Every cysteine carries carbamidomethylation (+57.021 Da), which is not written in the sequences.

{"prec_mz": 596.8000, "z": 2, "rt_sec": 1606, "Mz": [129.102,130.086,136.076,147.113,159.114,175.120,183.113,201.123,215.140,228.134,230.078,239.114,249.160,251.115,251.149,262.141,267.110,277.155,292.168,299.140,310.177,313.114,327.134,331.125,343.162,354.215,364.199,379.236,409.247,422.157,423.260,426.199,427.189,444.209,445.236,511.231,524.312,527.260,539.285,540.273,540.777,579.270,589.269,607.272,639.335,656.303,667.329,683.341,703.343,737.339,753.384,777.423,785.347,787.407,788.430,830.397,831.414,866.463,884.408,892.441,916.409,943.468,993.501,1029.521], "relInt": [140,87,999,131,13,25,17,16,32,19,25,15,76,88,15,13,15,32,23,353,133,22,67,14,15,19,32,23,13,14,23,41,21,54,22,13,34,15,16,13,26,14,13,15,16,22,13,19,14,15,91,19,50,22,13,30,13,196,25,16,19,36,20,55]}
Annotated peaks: {"147.113": "y1", "310.177": "y2", "423.260": "y3", "524.312": "y4", "639.335": "y5", "753.384": "y6", "866.463": "y7", "1029.521": "y8", "327.134": "b2", "129.102": "y1-H2O", "130.086": "y1-NH3", "292.168": "y2-H2O", "299.140": "a2", "215.140": "int TL", "228.134": "int LN", "230.078": "int ND", "249.160": "int YL-CO", "277.155": "int YL", "313.114": "int NDT-H2O", "331.125": "int NDT", "343.162": "int LND", "444.209": "int LNDT", "136.076": "Imm-Y"}
Leading candidate: YYLNDTLYK
ID confidence: confident
Chemical formula: C57H81N11O17

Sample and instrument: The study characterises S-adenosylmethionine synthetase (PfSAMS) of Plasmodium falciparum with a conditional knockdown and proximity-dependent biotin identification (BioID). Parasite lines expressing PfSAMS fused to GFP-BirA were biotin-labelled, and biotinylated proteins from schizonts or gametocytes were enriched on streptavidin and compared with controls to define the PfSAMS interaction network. Recorded for this sample: organism: Plasmodium falciparum; strain: NF54; extract: streptavidin pull-down of biotinylated proteins; method: nanoLC-MS/MS Orbitrap Exploris 480 DDA positive mode. The peptides result from digestion with trypsin. The technique used to fragment the peptides was HCD.